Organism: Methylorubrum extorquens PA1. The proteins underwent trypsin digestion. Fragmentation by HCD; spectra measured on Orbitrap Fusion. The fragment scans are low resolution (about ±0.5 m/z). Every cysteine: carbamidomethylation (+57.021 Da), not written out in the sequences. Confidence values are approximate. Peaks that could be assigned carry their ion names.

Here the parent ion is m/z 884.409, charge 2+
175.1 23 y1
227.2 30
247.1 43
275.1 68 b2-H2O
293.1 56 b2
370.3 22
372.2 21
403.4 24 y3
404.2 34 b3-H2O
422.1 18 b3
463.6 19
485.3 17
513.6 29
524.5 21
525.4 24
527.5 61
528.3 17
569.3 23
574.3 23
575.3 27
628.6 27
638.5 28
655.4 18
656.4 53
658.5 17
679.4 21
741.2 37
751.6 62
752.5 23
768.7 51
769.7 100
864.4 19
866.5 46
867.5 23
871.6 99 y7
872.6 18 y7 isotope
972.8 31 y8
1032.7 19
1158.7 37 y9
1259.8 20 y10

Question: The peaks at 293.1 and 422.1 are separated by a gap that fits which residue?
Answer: Peak-to-peak difference 129.0; matches glutamate (E), residue mass 129.0.

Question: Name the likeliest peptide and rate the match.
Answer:
1) EYESTWTPEEIVER (confidence 99%)

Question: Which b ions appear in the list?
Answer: b2 and b3.

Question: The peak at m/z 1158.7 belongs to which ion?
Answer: Peak m/z 1158.7 -> y9: the last 9 residues (WTPEEIVER), charge 1+.